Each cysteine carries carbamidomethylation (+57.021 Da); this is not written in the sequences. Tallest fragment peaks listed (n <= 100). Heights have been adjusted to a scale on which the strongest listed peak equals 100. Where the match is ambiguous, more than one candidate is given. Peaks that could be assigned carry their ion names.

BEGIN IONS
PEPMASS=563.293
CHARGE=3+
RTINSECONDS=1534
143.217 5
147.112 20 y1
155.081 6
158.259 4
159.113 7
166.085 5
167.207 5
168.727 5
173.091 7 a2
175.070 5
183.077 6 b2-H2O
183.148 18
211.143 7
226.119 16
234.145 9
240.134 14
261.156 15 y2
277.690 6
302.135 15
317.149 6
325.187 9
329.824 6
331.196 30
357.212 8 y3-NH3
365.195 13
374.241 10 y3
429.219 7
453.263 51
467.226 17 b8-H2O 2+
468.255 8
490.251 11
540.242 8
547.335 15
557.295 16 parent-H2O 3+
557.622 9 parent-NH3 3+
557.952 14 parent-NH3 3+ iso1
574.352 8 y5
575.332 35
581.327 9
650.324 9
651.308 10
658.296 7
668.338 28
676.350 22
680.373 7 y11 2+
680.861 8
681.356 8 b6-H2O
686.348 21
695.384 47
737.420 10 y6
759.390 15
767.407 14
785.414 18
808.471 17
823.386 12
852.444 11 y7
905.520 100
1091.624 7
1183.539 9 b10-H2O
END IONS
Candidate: EAQKLEHDYSILNK
Certainty: 0.99
Mods: none
Formula: C74H118N20O25
Monoisotopic mass: 1686.8577 Da
Explained intensity: 21%
From protein: GTPase-activating protein GYP5 (GYP5, Q12344)
Protein's organism: Saccharomyces cerevisiae
Residues whose order the peaks leave open: E1-Q3, K4-H7, S10-I11
Probably mixed in: SDVM[+15.9949]SVDIDK/2 at m/z 562.76, with 302.135 b3 | 490.251 y4 | 676.350 y6 | 823.386 y7

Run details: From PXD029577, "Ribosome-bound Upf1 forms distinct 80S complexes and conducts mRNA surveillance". organism=Saccharomyces cerevisiae. Conditions of this sample: method: Orbitrap Fusion Lumos, C-terminal FLAG tag dataset. Digested with trypsin.